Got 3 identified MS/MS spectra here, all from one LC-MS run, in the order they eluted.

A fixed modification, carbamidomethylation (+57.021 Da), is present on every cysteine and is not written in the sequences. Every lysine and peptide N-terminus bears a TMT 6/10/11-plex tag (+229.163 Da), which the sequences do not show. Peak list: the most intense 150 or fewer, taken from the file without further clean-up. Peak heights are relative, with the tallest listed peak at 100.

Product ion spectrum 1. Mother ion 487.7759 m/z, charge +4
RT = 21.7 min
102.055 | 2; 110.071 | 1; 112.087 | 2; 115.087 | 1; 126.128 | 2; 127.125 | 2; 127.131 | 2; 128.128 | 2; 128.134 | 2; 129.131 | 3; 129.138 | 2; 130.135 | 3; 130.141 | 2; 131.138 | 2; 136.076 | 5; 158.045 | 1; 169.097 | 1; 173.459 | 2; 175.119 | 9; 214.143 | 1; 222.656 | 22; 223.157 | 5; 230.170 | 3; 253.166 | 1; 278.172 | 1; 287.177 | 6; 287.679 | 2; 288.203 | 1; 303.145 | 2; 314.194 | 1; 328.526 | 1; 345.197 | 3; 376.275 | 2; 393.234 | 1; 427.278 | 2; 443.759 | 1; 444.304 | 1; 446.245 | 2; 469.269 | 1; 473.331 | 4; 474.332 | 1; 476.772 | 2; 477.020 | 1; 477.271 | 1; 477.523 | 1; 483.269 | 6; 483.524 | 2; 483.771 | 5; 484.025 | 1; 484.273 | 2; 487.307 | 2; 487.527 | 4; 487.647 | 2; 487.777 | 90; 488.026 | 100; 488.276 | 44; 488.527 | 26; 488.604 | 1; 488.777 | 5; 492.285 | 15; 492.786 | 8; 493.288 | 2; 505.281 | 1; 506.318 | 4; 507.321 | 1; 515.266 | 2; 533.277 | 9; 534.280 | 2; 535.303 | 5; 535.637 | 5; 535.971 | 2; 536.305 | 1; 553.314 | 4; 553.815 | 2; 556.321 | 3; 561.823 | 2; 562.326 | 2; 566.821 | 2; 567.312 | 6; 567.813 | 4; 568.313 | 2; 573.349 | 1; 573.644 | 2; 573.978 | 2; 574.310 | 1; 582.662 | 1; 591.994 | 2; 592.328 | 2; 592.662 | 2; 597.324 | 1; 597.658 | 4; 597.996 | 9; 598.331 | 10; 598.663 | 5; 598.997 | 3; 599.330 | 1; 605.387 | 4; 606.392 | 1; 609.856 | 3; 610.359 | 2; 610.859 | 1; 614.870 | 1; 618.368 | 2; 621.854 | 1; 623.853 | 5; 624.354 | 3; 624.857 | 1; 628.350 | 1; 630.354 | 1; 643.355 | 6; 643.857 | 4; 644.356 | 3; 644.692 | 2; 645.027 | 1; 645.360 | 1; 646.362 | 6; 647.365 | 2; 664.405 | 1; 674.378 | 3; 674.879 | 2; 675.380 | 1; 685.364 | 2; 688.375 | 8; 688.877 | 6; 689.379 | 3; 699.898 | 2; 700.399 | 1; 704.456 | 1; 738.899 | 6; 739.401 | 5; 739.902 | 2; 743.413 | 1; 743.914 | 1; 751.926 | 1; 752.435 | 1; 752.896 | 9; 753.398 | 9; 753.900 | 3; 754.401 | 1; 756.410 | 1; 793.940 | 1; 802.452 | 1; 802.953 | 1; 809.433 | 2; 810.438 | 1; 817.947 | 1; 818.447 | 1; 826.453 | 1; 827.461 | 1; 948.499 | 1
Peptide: DTSLYRPALEELRR
Estimated probability: 0.99
Calculated mass: 1947.0741 Da; Matched intensity: 80%; Protein match: 26S proteasome non-ATPase regulatory subunit 2 (PSMD2, Q13200)
Peak annotations:
175.119  y1
444.304  y3
222.656  y3(2+)
573.349  y4
287.177  y4(2+)
443.759  y7(2+)
492.285  y8(2+)
328.526  y8(3+)
751.926  y12(2+)
802.452  y13(2+)
535.303  y13(3+)
345.197  b1
446.245  b2
533.277  b3
646.362  b4
483.269  b6(2+)
567.312  b8(2+)
623.853  b9(2+)
688.375  b10(2+)
752.896  b11(2+)
591.994  b13(3+)
314.194  y2-NH3
427.278  y3-NH3
214.143  y3-NH3(2+)
556.321  y4-NH3
278.172  y4-H2O(2+)
685.364  y5-NH3
561.823  y9-NH3(2+)
643.355  y10-NH3(2+)
699.898  y11-NH3(2+)
743.413  y12-NH3(2+)
793.940  y13-NH3(2+)
515.266  b3-H2O
628.350  b4-H2O
948.499  b6-NH3
505.281  a3
618.368  a4
483.524  precursor-NH3(4+)
487.777  precursor(4+)
169.097  int(PA)
102.055  E immonium
112.087  R-NH3 immonium
136.076  Y immonium
230.170  whole tag
126.128  tag reporter
127.125  tag reporter
127.131  tag reporter
128.128  tag reporter
128.134  tag reporter
129.131  tag reporter
129.138  tag reporter
130.135  tag reporter
130.141  tag reporter
131.138  tag reporter
223.157  y3(2+)+i
287.679  y4(2+)+i
483.771  precursor-NH3(4+)+i
484.025  precursor-NH3(4+)+2i
484.273  precursor-NH3(4+)+3i
488.026  precursor(4+)+i
488.276  precursor(4+)+2i
488.527  precursor(4+)+3i
492.786  y8(2+)+i
493.288  y8(2+)+2i
534.280  b3+i
535.637  y13(3+)+i
535.971  y13(3+)+2i
536.305  y13(3+)+3i
562.326  y9-NH3(2+)+i
567.813  b8(2+)+i
568.313  b8(2+)+2i
592.328  b13(3+)+i
592.662  b13(3+)+2i
624.354  b9(2+)+i
624.857  b9(2+)+2i
643.857  y10-NH3(2+)+i
644.356  y10-NH3(2+)+2i
647.365  b4+i
688.877  b10(2+)+i
689.379  b10(2+)+2i
700.399  y11-NH3(2+)+i
743.914  y12-NH3(2+)+i
752.435  y12(2+)+i
753.398  b11(2+)+i
753.900  b11(2+)+2i
754.401  b11(2+)+3i
802.953  y13(2+)+i

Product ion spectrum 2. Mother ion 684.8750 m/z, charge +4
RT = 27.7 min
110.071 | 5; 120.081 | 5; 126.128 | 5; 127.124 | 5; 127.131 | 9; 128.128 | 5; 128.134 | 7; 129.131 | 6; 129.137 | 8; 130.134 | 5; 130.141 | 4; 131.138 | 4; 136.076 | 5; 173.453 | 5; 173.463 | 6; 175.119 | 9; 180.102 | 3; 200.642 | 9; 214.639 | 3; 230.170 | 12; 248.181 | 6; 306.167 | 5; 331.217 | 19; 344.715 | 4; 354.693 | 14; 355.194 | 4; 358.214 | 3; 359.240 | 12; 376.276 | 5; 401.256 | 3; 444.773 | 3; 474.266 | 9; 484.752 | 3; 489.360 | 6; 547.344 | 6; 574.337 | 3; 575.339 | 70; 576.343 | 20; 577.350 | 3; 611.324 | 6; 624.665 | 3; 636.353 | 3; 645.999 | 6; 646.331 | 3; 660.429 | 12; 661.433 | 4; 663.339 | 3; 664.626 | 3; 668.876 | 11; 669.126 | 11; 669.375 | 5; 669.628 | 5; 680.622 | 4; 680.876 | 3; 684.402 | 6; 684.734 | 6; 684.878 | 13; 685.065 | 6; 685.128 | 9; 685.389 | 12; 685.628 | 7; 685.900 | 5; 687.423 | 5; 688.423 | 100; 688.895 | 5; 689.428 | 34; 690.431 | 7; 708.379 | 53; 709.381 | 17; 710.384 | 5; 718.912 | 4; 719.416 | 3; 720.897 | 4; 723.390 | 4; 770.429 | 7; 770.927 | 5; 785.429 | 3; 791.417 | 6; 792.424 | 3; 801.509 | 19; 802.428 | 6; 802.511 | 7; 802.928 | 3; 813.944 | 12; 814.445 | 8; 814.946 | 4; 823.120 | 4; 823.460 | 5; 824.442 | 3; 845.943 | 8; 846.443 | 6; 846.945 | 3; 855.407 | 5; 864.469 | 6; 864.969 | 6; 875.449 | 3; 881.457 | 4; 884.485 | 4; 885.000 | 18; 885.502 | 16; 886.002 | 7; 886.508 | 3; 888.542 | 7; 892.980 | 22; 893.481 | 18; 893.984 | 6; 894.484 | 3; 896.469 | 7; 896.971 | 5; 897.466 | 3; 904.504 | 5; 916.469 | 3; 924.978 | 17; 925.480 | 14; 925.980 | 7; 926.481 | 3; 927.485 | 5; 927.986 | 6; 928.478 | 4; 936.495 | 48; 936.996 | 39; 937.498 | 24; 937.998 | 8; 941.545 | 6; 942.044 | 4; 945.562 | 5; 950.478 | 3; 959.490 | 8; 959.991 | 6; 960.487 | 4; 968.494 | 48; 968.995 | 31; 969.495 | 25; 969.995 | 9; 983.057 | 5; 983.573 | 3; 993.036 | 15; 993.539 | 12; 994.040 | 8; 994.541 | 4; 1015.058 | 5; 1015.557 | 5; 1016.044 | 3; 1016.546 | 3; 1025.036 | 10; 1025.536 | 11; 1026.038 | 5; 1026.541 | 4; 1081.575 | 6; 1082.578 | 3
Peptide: TPFLLSGTSYKDLM[Oxidation]PHDLAR
Estimated probability: 0.99
Calculated mass: 2735.4722 Da; Matched intensity: 76%; Protein match: Trifunctional enzyme subunit beta, mitochondrial (HADHB, P55084)
Peak annotations:
175.119  y1
359.240  y3
474.266  y4
611.324  y5
306.167  y5(2+)
708.379  y6
354.693  y6(2+)
855.407  y7
968.494  y8
484.752  y8(2+)
720.897  y10(2+)
802.428  y11(2+)
845.943  y12(2+)
896.469  y13(2+)
924.978  y14(2+)
645.999  y15(3+)
1025.036  y16(2+)
1081.575  y17(2+)
331.217  b1
575.339  b3
688.423  b4
801.509  b5
888.542  b6
945.562  b7
885.000  b12(2+)
941.545  b13(2+)
1015.058  b14(2+)
791.417  y7-CH4SO
904.504  y8-CH4SO
688.895  y10-CH4SO(2+)
770.429  y11-CH4SO(2+)
813.944  y12-CH4SO(2+)
864.469  y13-CH4SO(2+)
892.980  y14-CH4SO(2+)
916.469  y14-NH3(2+)
959.490  y15-H2O(2+)
993.036  y16-CH4SO(2+)
547.344  a3
660.429  a4
668.876  precursor-CH4SO(4+)
680.622  precursor-NH3(4+)
684.878  precursor(4+)
358.214  int(PFL)
636.353  int(YKD)
723.390  int(SYKD)
110.071  H immonium
120.081  F immonium
136.076  Y immonium
230.170  whole tag
126.128  tag reporter
127.124  tag reporter
127.131  tag reporter
128.128  tag reporter
128.134  tag reporter
129.131  tag reporter
129.137  tag reporter
130.134  tag reporter
130.141  tag reporter
131.138  tag reporter
355.194  y6(2+)+i
576.343  b3+i
577.350  b3+2i
646.331  y15(3+)+i
661.433  a4+i
669.126  precursor-CH4SO(4+)+i
669.375  precursor-CH4SO(4+)+2i
669.628  precursor-CH4SO(4+)+3i
680.876  precursor-NH3(4+)+i
685.128  precursor(4+)+i
689.428  b4+i
690.431  b4+2i
709.381  y6+i
710.384  y6+2i
770.927  y11-CH4SO(2+)+i
792.424  y7-CH4SO+i
802.511  b5+i
802.928  y11(2+)+i
814.445  y12-CH4SO(2+)+i
814.946  y12-CH4SO(2+)+2i
846.443  y12(2+)+i
846.945  y12(2+)+2i
864.969  y13-CH4SO(2+)+i
885.502  b12(2+)+i
886.002  b12(2+)+2i
886.508  b12(2+)+3i
893.481  y14-CH4SO(2+)+i
893.984  y14-CH4SO(2+)+2i
894.484  y14-CH4SO(2+)+3i
896.971  y13(2+)+i
897.466  y13(2+)+2i
925.480  y14(2+)+i
925.980  y14(2+)+2i
926.481  y14(2+)+3i
942.044  b13(2+)+i
959.991  y15-H2O(2+)+i
960.487  y15-H2O(2+)+2i
969.495  y8+i
993.539  y16-CH4SO(2+)+i
994.040  y16-CH4SO(2+)+2i
994.541  y16-CH4SO(2+)+3i
1015.557  b14(2+)+i
1025.536  y16(2+)+i
1026.038  y16(2+)+2i
1026.541  y16(2+)+3i

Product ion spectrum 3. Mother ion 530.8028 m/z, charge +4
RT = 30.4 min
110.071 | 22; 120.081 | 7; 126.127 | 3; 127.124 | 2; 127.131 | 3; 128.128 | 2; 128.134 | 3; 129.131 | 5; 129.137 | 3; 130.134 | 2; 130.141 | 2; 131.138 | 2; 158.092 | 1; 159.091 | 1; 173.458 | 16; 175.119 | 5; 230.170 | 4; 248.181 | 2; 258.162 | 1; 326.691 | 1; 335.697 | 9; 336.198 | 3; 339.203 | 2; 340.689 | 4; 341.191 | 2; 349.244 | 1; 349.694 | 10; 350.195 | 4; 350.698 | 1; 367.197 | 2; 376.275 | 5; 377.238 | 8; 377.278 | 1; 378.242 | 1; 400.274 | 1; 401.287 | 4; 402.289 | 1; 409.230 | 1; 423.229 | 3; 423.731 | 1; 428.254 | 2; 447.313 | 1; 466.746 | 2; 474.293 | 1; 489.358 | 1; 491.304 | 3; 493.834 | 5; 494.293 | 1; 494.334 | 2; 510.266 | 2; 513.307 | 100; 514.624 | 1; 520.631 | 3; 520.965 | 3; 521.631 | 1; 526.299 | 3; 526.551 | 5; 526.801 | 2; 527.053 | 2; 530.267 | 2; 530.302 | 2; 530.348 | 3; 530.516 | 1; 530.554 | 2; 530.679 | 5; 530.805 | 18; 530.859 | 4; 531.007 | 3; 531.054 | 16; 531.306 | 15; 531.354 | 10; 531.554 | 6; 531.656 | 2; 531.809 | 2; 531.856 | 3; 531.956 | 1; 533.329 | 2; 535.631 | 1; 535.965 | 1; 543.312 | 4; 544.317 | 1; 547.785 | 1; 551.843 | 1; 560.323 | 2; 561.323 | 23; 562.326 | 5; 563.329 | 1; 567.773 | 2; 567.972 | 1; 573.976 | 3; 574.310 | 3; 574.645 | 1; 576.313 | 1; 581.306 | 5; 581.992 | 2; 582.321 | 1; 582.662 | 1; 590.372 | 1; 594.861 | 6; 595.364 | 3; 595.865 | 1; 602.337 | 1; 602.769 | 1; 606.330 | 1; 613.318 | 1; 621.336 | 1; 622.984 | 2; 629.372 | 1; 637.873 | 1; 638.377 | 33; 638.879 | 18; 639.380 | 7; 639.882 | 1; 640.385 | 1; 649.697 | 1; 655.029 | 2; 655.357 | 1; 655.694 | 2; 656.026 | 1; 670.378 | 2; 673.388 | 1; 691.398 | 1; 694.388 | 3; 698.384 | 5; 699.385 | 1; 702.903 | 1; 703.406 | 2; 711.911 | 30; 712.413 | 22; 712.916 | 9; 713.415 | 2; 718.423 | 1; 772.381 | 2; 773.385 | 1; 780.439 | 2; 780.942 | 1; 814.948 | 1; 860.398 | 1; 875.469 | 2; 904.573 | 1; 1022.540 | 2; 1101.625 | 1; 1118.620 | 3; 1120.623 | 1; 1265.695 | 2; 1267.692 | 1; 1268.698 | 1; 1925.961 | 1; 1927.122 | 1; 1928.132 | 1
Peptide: FPSHFSSDLKDLLR
Estimated probability: 0.99
Calculated mass: 2119.1832 Da; Matched intensity: 60%
Peak annotations:
175.119  y1
401.287  y3
493.834  y6(2+)
594.861  y8(2+)
638.377  y9(2+)
711.911  y10(2+)
780.439  y11(2+)
520.631  y11(3+)
581.992  y13(3+)
377.238  b1
474.293  b2
561.323  b3
698.384  b4
349.694  b4(2+)
423.229  b5(2+)
466.746  b6(2+)
510.266  b7(2+)
567.773  b8(2+)
535.631  b10(3+)
573.976  b11(3+)
158.092  y1-NH3
629.372  y9-H2O(2+)
702.903  y10-H2O(2+)
814.948  y12-H2O(2+)
543.312  b3-H2O
340.689  b4-H2O(2+)
349.244  a1
533.329  a3
526.299  precursor-H2O(4+)
526.551  precursor-NH3(4+)
530.805  precursor(4+)
110.071  H immonium
120.081  F immonium
230.170  whole tag
126.127  tag reporter
127.124  tag reporter
127.131  tag reporter
128.128  tag reporter
128.134  tag reporter
129.131  tag reporter
129.137  tag reporter
130.134  tag reporter
130.141  tag reporter
131.138  tag reporter
341.191  b4-H2O(2+)+i
350.195  b4(2+)+i
350.698  b4(2+)+2i
378.242  b1+i
402.289  y3+i
423.731  b5(2+)+i
494.334  y6(2+)+i
520.965  y11(3+)+i
526.801  precursor-NH3(4+)+i
527.053  precursor-NH3(4+)+2i
531.054  precursor(4+)+i
531.306  precursor(4+)+2i
531.554  precursor(4+)+3i
535.965  b10(3+)+i
544.317  b3-H2O+i
562.326  b3+i
563.329  b3+2i
574.310  b11(3+)+i
574.645  b11(3+)+2i
582.321  y13(3+)+i
595.364  y8(2+)+i
595.865  y8(2+)+2i
638.879  y9(2+)+i
639.380  y9(2+)+2i
639.882  y9(2+)+3i
699.385  b4+i
712.413  y10(2+)+i
712.916  y10(2+)+2i
713.415  y10(2+)+3i
780.942  y11(2+)+i

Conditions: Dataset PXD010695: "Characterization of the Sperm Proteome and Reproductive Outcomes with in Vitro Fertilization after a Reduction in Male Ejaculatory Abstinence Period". Source species: Homo sapiens. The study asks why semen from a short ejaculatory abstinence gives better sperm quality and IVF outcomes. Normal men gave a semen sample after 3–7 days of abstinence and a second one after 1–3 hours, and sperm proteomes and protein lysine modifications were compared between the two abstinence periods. Cleaved with trypsin. Precursors were fragmented using HCD; instrument: Orbitrap Fusion.